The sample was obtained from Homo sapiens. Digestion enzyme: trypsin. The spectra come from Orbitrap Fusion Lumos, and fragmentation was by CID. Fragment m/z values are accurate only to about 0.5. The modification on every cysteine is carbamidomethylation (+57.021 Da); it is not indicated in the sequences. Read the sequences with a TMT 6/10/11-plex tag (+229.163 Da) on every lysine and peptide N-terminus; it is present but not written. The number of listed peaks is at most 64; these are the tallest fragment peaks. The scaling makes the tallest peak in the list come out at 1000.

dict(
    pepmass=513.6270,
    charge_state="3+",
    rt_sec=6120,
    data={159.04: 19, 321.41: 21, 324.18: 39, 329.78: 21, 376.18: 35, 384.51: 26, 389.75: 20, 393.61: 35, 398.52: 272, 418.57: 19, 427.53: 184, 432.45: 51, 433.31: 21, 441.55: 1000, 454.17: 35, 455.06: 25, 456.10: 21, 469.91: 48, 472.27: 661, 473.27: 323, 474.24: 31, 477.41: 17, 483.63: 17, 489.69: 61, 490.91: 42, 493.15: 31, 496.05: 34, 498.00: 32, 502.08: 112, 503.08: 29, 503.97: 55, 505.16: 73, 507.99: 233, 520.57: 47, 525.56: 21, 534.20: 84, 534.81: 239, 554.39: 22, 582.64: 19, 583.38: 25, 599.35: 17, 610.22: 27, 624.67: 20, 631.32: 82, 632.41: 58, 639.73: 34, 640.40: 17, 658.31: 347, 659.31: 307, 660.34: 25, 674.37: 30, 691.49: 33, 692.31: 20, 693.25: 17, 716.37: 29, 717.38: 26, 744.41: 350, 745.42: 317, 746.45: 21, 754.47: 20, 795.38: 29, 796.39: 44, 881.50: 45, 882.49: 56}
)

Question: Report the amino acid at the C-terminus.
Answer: Arginine, written R.

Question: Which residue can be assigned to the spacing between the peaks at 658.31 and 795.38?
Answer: Delta = 137.07; match: histidine (H) (residue mass 137.06).

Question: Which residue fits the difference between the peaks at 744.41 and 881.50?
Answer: The peaks are 137.09 apart, matching histidine (H) with residue mass 137.06.

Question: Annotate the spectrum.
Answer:
* 472.27 = y4
* 658.31 = y5 +W
* 795.38 = y6 +H
* 398.52 = y6^2+
* 631.32 = b5
* 744.41 = b6 +L
* 881.50 = b7 +H
* 441.55 = b7^2+
* 534.20 = b8^2+ +W
* 507.99 = p-H2O^3+
* 159.04 = Imm-W

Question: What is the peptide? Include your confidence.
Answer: {"LSGSGLHWPLSR": "confident"}

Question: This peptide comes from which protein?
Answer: Histone deacetylase 7 (HDAC7, Q8WUI4), residues 344 to 355.